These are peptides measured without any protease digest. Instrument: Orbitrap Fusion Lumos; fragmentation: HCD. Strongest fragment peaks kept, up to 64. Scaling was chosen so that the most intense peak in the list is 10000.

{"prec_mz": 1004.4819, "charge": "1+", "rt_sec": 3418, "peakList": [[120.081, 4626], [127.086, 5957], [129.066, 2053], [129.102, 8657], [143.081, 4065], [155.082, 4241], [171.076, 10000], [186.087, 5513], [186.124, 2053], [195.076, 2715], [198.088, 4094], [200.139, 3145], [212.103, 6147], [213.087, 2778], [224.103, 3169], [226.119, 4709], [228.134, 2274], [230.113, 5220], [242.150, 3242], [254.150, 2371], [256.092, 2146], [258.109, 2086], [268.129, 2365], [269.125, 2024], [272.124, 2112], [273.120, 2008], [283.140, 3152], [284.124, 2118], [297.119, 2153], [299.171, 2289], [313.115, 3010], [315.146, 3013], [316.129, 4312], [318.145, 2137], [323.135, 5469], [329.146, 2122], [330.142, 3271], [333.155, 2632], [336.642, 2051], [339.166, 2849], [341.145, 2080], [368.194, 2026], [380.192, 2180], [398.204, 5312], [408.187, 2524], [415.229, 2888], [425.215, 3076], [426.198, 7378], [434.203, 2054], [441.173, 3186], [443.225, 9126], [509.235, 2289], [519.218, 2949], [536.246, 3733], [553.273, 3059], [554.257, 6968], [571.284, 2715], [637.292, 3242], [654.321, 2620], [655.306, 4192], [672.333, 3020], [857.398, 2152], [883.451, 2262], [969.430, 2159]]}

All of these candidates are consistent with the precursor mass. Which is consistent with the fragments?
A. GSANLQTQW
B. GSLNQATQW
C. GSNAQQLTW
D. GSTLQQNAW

A, sequence GSANLQTQW.

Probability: 99%
Annotation:
273.12  int SAN
299.17  int ANL
313.12  b4-NH3
315.15  y2-H2O
330.14  b4
333.16  y2
415.23  a5
425.22  b5-H2O
426.20  b5-NH3
434.20  y3
443.23  b5
553.27  b6-H2O
554.26  b6-NH3
571.28  b6
654.32  b7-H2O
655.31  b7-NH3
672.33  b7